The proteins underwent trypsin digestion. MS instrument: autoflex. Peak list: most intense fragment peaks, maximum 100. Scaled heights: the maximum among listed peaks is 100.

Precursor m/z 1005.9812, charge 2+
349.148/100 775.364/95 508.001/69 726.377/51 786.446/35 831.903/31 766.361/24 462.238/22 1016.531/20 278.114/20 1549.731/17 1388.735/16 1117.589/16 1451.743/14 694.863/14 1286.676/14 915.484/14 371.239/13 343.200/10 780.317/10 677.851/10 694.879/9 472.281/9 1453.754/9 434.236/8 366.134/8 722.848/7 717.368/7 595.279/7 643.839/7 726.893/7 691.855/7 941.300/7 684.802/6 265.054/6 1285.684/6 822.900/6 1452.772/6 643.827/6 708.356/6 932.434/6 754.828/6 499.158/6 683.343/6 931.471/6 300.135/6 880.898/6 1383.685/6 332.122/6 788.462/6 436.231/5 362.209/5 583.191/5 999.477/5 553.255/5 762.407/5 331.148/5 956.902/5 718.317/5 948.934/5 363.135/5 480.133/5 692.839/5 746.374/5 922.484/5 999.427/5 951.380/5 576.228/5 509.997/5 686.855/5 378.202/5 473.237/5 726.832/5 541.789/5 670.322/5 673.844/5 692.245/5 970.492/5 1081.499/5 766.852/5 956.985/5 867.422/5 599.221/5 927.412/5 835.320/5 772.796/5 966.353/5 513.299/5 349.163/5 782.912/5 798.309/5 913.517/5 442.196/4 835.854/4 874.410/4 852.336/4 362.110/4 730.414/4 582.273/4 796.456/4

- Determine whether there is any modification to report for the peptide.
  Yes. What should be reported: phosphorylation on S6.

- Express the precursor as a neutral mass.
  2009.948 Da, from (m/z − 1.00728) × 2.

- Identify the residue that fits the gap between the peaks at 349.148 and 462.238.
  Taking the difference yields 113.090, in agreement with leucine or isoleucine (L/I), residue mass 113.084.

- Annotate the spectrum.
  371.239 y3 +PVR | 472.281 y4 +T | 786.446 y8 | 915.484 y9 +E | 1016.531 y10 +T | 1117.589 y11 +T | 1285.684 y13 +PA | 726.832 y14 2+ +S(ph) | 1549.731 y15 +P | 775.364 y15 2+ | 831.903 y16 2+ +L | 867.422 y17 2+ +A | 278.114 b2 +NY | 349.148 b3 +A | 462.238 b4 +L | 677.851 y14-H3PO4 2+ | 718.317 y14-NH3 2+ | 1451.743 y15-H3PO4 | 726.377 y15-H3PO4 2+ | 766.361 y15-H2O 2+ | 766.852 y15-NH3 2+ | 782.912 y16-H3PO4 2+ | 822.900 y16-H2O 2+ | 332.122 b3-NH3 | 434.236 a4 | 956.985 p-H3PO4 2+ | 362.110 internal PS(ph)P

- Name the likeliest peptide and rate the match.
  NYALPS(ph)PATTEGGSLTPVR
Assignment confidence: high
Other contenders: none

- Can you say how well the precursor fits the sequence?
  The computed m/z is 1005.9802; the error is therefore +0.9 ppm.

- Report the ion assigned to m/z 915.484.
  At m/z 915.484: y9, corresponding to the last 9 residues (EGGSLTPVR), charge 1+.

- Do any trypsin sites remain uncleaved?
  None.